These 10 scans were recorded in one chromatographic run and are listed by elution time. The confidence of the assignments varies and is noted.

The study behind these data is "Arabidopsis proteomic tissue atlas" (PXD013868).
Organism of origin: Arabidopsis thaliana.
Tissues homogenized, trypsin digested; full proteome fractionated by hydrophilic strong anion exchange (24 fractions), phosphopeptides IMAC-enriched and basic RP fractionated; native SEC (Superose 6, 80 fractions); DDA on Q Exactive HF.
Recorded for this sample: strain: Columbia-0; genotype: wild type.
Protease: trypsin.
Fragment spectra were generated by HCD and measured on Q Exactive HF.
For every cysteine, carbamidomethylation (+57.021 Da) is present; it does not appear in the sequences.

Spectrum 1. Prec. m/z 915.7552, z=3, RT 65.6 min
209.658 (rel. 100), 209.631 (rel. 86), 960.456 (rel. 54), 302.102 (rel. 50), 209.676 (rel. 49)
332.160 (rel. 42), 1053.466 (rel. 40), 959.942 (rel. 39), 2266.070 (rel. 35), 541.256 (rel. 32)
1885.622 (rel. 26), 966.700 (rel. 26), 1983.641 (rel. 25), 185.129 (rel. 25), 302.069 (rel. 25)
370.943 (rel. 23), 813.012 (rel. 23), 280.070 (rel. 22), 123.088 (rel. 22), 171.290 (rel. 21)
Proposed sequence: AIM(+15.99)AQYMPLDSQPEVPNHTNDERA picked at isotope +2
Match confidence: about even, 50%
Other candidates: AIMAQYM(+15.99)PLDSQPEVPNHTNDERA picked at isotope +2 (less likely, 5%)
The site of the modification is ambiguous.
Matched peaks (best match): 332.160 b3, 1053.466 y9, 959.942 y17^2+, 185.129 b2

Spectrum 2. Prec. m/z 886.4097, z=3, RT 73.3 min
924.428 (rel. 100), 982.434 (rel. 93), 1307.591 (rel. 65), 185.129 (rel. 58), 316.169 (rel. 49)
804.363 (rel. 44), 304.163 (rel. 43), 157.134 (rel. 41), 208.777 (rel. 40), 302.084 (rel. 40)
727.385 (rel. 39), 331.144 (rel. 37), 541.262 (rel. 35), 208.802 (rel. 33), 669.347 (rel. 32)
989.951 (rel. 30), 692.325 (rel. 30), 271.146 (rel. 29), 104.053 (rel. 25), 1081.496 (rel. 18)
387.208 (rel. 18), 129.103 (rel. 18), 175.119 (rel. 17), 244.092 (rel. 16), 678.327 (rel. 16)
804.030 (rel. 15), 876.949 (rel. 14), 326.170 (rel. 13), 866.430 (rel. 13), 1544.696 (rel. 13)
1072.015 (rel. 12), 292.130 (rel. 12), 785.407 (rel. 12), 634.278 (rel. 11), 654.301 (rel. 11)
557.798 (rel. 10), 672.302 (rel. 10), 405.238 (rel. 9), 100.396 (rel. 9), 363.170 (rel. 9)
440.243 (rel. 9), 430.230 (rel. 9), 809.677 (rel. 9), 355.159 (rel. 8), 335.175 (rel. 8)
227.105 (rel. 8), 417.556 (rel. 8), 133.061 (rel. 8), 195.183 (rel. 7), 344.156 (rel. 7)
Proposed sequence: AIMAQYMPLDSQPEVPNHTNDER picked at isotope +1
Match confidence: almost certain, 99%
Other candidates: none found
Bonds covered: 11 of 22
Matched peaks: 924.428 y16^2+, 982.434 y8, 1307.591 y11, 185.129 b2, 316.169 b3, 304.163 y2, 157.134 a2, 331.144 MAQ internal, 541.262 y9^2+, 989.951 y17^2+, 104.053 imm. M, 1081.496 y9, 387.208 b4, 175.119 y1, 678.327 b6, 326.170 PLD internal, 292.130 QY internal, 634.278 y5, 654.301 y11^2+, 355.159 QPE internal, 227.105 PE internal

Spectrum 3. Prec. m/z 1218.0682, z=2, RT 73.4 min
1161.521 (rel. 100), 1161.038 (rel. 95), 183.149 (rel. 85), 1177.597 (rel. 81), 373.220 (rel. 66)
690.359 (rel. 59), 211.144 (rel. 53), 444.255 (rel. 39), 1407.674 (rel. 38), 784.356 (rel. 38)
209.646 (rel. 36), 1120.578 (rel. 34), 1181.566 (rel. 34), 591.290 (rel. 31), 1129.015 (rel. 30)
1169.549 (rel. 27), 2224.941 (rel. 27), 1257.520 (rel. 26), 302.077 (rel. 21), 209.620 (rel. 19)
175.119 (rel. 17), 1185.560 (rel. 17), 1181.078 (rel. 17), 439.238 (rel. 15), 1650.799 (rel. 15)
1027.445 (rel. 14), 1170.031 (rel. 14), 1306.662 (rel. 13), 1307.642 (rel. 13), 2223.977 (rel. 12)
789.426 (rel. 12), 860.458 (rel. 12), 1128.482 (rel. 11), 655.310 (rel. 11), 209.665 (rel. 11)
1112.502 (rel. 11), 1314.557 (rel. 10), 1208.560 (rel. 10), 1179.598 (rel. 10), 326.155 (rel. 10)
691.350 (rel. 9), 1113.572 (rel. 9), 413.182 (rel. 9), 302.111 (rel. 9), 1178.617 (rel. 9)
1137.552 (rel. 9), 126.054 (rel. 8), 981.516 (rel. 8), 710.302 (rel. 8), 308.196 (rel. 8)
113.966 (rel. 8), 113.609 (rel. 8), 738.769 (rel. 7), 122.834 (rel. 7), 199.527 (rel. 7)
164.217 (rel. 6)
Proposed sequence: LPPMSEENETEGPYAVVM(+15.99)APTR picked at isotope +1
Match confidence: almost certain, 99%
Other candidates: none found
Bonds covered: 17 of 21
Matched peaks: 1161.038 y21^2+, 183.149 a2, 1177.597 y11, 373.220 y3, 690.359 y6, 211.144 b2, 444.255 y4, 1407.674 y13, 784.356 b7, 1120.578 y10, 591.290 y5, 1257.520 b11, 175.119 y1, 1185.560 prec-CH4SO^2+, 439.238 b4, 1650.799 y15, 1027.445 b9, 1306.662 y12, 2223.977 y20, 789.426 y7, 860.458 y8, 1128.482 b10, 655.310 b6, 1112.502 y20^2+, 1314.557 b12, 1208.560 prec-H2O^2+, 326.155 PPM internal, 413.182 PPMS internal, 308.196 b3

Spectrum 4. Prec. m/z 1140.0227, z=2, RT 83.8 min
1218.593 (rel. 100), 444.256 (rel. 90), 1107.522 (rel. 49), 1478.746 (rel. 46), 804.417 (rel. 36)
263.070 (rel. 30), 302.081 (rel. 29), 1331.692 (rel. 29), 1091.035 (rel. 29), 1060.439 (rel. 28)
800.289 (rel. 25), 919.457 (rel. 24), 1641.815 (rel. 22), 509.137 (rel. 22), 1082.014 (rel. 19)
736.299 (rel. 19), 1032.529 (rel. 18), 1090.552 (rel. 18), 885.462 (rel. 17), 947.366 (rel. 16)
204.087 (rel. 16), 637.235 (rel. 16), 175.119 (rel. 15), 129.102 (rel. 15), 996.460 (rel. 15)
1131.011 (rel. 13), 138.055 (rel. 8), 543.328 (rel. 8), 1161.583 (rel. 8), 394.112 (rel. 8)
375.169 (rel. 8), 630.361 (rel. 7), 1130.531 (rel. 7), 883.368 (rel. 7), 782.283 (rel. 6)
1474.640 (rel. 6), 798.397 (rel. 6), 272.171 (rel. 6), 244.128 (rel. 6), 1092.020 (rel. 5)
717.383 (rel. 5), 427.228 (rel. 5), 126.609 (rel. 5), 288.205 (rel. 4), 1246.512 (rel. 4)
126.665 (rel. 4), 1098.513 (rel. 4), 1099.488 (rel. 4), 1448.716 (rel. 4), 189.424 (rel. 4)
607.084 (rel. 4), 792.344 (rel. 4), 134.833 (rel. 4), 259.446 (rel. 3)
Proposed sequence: DM(+15.99)MDKYFIGEIDSSSVPATR picked at isotope +1
Match confidence: highly likely, 90%
Other candidates: DMM(+15.99)DKYFIGEIDSSSVPATR picked at isotope +1 (less likely, 5%)
The site of the modification is ambiguous.
Bonds covered: 17 of 19
Matched peaks (best match): 1218.593 y12, 444.256 y4, 1107.522 prec-CH4SO^2+, 1478.746 y14, 804.417 y8, 263.070 b2, 1331.692 y13, 1060.439 b8, 800.289 b6, 919.457 y9, 1641.815 y15, 509.137 b4, 1082.014 y19^2+, 736.299 b6-CH4SO, 1032.529 y10, 885.462 y16^2+, 947.366 b7, 637.235 b5, 175.119 y1, 1131.011 prec-NH3^2+, 543.328 y5, 1161.583 y11, 394.112 b3, 375.169 MDK internal, 630.361 y6, 1130.531 prec-H2O^2+, 883.368 b7-CH4SO, 782.283 b6-H2O, 1474.640 b12, 244.128 DK internal, 717.383 y7, 427.228 y4-NH3, 1246.512 b10

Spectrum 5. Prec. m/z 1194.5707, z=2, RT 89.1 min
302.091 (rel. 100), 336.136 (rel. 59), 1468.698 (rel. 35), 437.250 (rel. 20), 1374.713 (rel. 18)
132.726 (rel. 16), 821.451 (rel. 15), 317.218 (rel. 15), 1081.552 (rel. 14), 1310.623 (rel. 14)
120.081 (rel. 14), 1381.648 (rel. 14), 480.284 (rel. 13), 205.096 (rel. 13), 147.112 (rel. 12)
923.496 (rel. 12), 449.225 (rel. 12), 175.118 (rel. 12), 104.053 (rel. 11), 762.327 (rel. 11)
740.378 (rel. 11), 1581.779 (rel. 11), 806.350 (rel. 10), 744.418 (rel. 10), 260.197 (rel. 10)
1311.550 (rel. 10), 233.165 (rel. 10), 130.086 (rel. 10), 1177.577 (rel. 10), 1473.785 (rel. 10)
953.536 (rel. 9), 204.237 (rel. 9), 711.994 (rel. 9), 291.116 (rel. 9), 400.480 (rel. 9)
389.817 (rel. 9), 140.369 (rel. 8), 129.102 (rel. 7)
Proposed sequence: GFMIQGGDISANDGTGGESIYGLK picked at isotope +1
Match confidence: almost certain, 99%
Other candidates: none found
Bonds covered: 13 of 23
Matched peaks: 336.136 b3, 1468.698 y15, 317.218 y3, 1081.552 y11, 1310.623 y13, 120.081 imm. F, 1381.648 y14, 480.284 y4, 205.096 b2, 147.112 y1, 923.496 y9, 449.225 b4, 104.053 imm. M, 1581.779 y16, 806.350 b8, 260.197 y2, 130.086 y1-NH3, 129.102 y1-H2O

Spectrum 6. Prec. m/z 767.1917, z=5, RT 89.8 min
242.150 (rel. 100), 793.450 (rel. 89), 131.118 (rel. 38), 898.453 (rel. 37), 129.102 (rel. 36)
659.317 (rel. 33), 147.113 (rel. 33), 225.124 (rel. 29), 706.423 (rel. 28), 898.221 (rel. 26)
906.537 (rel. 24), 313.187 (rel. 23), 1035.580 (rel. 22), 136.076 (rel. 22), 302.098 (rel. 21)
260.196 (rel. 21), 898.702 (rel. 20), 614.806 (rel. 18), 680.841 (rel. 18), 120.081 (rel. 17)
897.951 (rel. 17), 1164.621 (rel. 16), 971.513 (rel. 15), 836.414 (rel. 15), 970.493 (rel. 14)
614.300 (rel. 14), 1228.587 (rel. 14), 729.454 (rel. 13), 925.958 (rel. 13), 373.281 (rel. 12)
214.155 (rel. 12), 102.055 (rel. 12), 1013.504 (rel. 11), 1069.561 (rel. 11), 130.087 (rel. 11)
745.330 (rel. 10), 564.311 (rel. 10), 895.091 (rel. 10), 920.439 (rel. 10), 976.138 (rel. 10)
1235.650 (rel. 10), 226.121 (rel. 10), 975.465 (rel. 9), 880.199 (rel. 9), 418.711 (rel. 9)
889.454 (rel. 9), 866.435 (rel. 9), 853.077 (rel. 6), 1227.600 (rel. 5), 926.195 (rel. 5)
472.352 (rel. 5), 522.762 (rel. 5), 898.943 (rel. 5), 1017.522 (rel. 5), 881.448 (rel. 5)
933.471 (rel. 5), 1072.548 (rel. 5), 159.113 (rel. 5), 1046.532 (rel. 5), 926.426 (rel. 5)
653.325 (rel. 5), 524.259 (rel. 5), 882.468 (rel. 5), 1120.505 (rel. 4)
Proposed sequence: IQAGPADKPMIYVEYKGEEKEFAAEEISSM(+15.99)VLIK picked at isotope +2
Match confidence: highly likely, 90%
Other candidates: none found
Bonds covered: 14 of 33
Matched peaks: 242.150 b2, 793.450 y7, 129.102 y1-H2O, 147.113 y1, 225.124 b2-NH3, 706.423 y6, 906.537 y8, 313.187 b3, 1035.580 y9, 136.076 imm. Y, 260.196 y2, 120.081 imm. F, 1164.621 y10, 729.454 y7-CH4SO, 373.281 y3, 214.155 a2, 102.055 imm. E, 1013.504 y18^2+, 130.087 y1-NH3, 1235.650 y11, 226.121 AGP internal, 975.465 b26^3+, 889.454 b24^3+, 472.352 y4, 653.325 b7

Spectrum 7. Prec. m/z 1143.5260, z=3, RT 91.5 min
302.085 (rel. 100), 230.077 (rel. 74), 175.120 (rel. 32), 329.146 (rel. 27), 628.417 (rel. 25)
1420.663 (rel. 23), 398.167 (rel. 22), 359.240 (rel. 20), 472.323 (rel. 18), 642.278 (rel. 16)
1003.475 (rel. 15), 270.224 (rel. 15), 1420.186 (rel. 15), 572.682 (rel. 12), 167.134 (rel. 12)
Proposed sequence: DNVCVAGDALHPMTPDIGQGGCSAMEDGVILAR picked at isotope +2
Match confidence: about even, 60%
Other candidates: none found
Matched peaks: 230.077 b2, 175.120 y1, 329.146 b3, 628.417 y6, 359.240 y3, 472.323 y4, 1420.186 y28^2+

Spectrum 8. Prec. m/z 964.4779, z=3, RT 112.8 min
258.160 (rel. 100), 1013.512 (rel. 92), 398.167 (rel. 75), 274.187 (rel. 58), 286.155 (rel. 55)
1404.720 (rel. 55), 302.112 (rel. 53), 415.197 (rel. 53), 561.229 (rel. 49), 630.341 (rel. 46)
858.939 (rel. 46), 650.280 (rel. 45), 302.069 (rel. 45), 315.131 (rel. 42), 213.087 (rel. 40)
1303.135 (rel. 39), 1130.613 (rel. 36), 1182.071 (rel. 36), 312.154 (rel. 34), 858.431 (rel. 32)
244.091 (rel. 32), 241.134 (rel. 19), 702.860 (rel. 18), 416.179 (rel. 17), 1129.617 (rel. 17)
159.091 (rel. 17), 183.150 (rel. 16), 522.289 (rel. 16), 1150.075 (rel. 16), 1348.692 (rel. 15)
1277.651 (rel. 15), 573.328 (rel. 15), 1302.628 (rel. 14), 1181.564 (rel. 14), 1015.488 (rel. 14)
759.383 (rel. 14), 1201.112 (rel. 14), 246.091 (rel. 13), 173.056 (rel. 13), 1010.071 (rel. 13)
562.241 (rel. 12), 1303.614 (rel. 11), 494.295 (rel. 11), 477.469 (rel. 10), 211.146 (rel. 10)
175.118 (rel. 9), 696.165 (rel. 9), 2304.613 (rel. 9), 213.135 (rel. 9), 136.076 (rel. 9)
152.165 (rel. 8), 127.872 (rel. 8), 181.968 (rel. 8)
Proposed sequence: WVEIGNSGMFRPEM(+15.99)LLPMGLPEDVR picked at isotope +2
Match confidence: about even, 50%
Other candidates: WVEIGNSGM(+15.99)FRPEMLLPMGLPEDVR picked at isotope +2 (about even, 40%)
The site of the modification is ambiguous.
Matched peaks (best match): 258.160 a2, 1013.512 y9, 274.187 y2, 286.155 b2, 415.197 b3, 1303.135 y23^2+ 13C, 1182.071 y21^2+ 13C, 159.091 imm. W, 1302.628 y23^2+, 1181.564 y21^2+, 1015.488 y17-NH3^2+, 175.118 y1

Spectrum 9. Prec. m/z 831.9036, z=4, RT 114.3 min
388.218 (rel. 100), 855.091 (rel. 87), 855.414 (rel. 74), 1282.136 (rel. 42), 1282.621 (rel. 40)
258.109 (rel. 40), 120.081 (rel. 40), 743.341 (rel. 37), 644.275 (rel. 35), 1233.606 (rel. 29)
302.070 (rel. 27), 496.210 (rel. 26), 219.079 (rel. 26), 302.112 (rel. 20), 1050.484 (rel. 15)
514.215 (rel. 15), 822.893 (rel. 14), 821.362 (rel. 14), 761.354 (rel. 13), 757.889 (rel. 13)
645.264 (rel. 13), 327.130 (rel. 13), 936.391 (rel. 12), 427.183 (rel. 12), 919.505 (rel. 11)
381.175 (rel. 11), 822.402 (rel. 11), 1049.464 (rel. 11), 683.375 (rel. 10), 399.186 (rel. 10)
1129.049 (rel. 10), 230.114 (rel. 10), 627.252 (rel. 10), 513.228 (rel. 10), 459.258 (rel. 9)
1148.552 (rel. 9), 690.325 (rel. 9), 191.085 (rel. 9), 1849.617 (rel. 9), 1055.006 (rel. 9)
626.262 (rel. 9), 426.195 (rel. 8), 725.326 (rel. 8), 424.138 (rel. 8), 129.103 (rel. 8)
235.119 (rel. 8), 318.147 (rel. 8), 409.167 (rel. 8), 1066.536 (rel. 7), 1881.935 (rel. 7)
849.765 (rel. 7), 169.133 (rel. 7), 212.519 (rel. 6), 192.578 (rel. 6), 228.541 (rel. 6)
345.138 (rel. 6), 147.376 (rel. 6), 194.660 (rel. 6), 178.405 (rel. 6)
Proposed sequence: QESVSMVPPLFLDVHPDHFVLDMCAAPGSK picked at isotope +1
Match confidence: highly likely, 90%
Other candidates: none found
Bonds covered: 13 of 29
Matched peaks: 388.218 y4, 855.091 y23^3+, 1282.136 y23^2+, 258.109 b2, 120.081 imm. F, 743.341 b7-H2O, 644.275 b6-H2O, 1233.606 y22^2+, 219.079 SM internal, 514.215 b5-NH3, 822.893 y15^2+, 821.362 y8, 761.354 b7, 645.264 b6-NH3, 327.130 b3-H2O, 936.391 y9, 427.183 b4-NH3, 1049.464 y10, 683.375 PPLFLD internal, 1129.049 b20-H2O^2+, 230.114 a2, 513.228 b5-H2O, 459.258 y5, 1148.552 y11, 690.325 y7, 191.085 SM-CO internal, 1055.006 y19^2+, 426.195 b4-H2O, 129.103 y1-H2O, 235.119 HP internal, 318.147 VSM internal, 345.138 b3

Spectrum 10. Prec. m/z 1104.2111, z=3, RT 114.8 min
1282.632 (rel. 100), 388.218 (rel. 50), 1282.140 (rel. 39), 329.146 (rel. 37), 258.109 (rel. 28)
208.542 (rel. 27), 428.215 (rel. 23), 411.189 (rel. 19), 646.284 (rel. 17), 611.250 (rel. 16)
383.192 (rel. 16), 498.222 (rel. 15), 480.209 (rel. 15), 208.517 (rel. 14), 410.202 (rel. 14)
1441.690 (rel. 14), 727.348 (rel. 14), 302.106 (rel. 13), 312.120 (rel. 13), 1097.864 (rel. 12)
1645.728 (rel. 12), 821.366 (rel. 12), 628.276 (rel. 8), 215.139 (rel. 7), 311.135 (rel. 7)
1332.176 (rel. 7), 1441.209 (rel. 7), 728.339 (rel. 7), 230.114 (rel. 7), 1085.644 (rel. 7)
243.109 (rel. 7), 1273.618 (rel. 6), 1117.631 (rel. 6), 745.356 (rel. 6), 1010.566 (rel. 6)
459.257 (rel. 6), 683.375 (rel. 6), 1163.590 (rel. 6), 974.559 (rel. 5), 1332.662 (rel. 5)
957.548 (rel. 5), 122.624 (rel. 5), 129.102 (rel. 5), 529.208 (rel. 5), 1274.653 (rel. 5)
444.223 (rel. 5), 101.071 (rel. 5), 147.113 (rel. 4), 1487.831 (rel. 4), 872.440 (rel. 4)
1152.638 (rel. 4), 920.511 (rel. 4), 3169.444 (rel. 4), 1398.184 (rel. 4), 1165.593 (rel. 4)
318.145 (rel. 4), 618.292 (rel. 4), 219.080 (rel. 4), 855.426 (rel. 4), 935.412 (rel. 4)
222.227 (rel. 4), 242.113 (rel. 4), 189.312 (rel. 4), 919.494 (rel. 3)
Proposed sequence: QEAVSMVPPLFLDVHPDHFVLDMCAAPGSK picked at isotope +3
Match confidence: highly likely, 90%
Other candidates: none found
Bonds covered: 9 of 29
Matched peaks: 1282.632 y23^2+ 13C, 388.218 y4, 1282.140 y23^2+, 329.146 b3, 258.109 b2, 428.215 b4, 411.189 y8^2+, 646.284 b6, 498.222 b5-NH3, 410.202 b4-H2O, 727.348 b7-H2O, 312.120 b3-NH3, 821.366 y8, 628.276 b6-H2O, 311.135 b3-H2O, 230.114 a2, 1273.618 y23-NH3^2+, 745.356 b7, 459.257 y5, 683.375 PPLFLD internal, 129.102 y1-H2O, 101.071 a1, 147.113 y1, 872.440 b16-NH3^2+, 618.292 a6, 219.080 SM internal, 242.113 PGS internal